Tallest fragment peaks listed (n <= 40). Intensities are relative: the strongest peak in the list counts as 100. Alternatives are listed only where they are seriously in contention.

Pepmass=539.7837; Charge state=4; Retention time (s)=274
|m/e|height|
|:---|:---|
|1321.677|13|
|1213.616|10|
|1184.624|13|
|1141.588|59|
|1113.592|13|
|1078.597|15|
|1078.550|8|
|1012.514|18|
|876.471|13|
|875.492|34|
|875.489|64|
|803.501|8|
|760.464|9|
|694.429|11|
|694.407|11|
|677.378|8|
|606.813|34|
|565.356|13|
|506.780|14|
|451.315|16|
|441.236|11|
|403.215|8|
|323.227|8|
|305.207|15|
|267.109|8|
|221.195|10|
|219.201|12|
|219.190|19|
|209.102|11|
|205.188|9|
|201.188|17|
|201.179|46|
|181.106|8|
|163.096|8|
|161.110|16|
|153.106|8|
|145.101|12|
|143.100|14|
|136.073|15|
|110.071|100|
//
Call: (+304.21)-GRLEDHEAHLENK(+304.21)
How sure: 99%
Close rivals: none in contention
Monoisotopic mass: 2155.1595 Da; Precursor mass error: -24.9 ppm; Backbone bonds with an ion: 8 of 12; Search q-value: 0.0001; Source protein: Thioredoxin-like protein Clot (Ahy_A07g036163, A0A444Y1T0); Species: Arachis hypogaea; Precursor neutral mass: 2155.106 Da
Peaks accounted for: y(1) (451.315), y(2) (565.356), y(3) (694.407), b(4) (760.464), b(5) (875.489), b(6)++ (506.780), b(7) (1141.588), b(8)++ (606.813), y(3)-NH3 (677.378), a(7) (1113.592), internal AH (209.102), internal HE (267.109), immonium H (110.071)

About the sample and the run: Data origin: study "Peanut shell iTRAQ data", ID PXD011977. Sampled organism(s): Arachis hypogaea. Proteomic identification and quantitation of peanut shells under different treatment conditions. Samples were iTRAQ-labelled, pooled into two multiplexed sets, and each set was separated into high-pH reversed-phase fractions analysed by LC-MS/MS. Sample conditions: run type: fraction series; material: shell; extract: high-pH reversed-phase peptide fraction; itraq channels: mixed treatment conditions. Digestion was done with trypsin. Which instrument? TripleTOF 5600.